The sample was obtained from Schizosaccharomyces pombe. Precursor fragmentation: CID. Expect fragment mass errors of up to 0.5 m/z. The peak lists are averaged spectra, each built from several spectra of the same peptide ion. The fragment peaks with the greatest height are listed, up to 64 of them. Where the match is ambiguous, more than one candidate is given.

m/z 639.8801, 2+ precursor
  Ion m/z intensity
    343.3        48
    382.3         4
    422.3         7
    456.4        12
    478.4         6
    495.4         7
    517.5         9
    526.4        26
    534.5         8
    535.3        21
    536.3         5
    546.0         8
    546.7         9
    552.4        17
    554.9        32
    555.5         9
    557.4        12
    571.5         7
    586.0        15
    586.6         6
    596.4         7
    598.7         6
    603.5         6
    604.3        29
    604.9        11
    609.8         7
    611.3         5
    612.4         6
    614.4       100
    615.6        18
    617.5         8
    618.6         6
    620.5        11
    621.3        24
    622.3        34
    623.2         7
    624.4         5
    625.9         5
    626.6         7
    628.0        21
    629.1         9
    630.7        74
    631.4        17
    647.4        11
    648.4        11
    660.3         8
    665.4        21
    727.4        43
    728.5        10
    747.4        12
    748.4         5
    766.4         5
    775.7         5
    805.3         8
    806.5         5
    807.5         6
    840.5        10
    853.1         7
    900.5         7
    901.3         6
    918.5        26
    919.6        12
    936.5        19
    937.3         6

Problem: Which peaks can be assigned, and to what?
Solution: {"y3 +PAR": 343.3, "y4 +I": 456.4, "y5 +T": 557.4, "y6 +G": 614.4, "y7 +I": 727.4, "y8 +L": 840.5, "y10^2+ +PN": 526.4, "y11^2+ +G": 554.9, "b6": 552.4, "b7 +I": 665.4, "b10 +GTI": 936.5, "y6-H2O": 596.4, "b5-NH3": 422.3, "b6-NH3": 535.3, "b7-H2O": 647.4, "b10-H2O": 918.5, "precursor-H2O^2+": 630.7, "b6-NH3 isotope": 536.3, "y6 isotope": 615.6, "y7 isotope": 728.5}

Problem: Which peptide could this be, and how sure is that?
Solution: GLGPNLIGTIPAR 0.99